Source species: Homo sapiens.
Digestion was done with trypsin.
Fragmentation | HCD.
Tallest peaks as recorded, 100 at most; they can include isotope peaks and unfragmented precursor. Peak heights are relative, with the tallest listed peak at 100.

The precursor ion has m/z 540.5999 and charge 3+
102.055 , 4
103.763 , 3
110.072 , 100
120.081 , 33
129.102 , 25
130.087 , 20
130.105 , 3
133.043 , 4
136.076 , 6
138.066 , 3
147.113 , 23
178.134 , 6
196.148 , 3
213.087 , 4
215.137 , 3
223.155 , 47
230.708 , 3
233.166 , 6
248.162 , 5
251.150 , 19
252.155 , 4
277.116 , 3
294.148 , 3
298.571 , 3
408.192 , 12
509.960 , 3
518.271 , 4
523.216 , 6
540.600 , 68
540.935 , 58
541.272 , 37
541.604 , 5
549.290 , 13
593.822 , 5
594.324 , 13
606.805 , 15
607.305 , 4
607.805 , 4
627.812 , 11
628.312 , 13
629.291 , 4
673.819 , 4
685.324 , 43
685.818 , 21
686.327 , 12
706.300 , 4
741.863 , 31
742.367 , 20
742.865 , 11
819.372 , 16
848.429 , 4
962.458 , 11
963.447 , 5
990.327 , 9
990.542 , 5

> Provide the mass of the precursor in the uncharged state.
1618.778 Da [(m/z − 1.00728) × 3].

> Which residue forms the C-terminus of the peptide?
The residue is lysine (K).

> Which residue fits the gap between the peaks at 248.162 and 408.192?
They sit 160.030 apart, and that matches cysteine (C) with carbamidomethylation (residue mass 160.031).

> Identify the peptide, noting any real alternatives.
1) HIDTIRFVDDC[Carbamidomethyl]TK	0.99

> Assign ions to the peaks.
immonium H 110.072 | prec 3+ 540.600 | prec 3+ iso1 540.935 | a2 223.155 | y11 2+ 685.324 | prec 3+ iso2 541.272 | immonium F 120.081 | y12 2+ 741.863 | y1-H2O 129.102 | y1 147.113 | y1-NH3 130.087 | y12 2+ iso1 742.367 | b2 251.150 | b10 2+ 606.805 | b9 2+ 549.290 | y10 2+ iso1 628.312 | y3 408.192 | y12 2+ iso2 742.865 | y10 2+ 627.812 | y4 523.216 | prec 3+ iso3 541.604 | y2 248.162 | immonium C(cam) 133.043 | b10 2+ iso1 607.305 | int RFVD 518.271 | b2 iso1 252.155 | b10 2+ iso2 607.805 | y1-H2O iso1 130.105 | int TI 215.137

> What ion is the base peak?
Ion: immonium H. m/z: 110.072. Corresponds to the immonium ion of histidine.

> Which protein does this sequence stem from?
Protein mono-ADP-ribosyltransferase PARP14 (PARP14, Q460N5), residues 198 to 210.

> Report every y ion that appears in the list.
y1, y2, y3, y4, y10, y11 and y12.

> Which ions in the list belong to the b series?
b2, b9 and b10.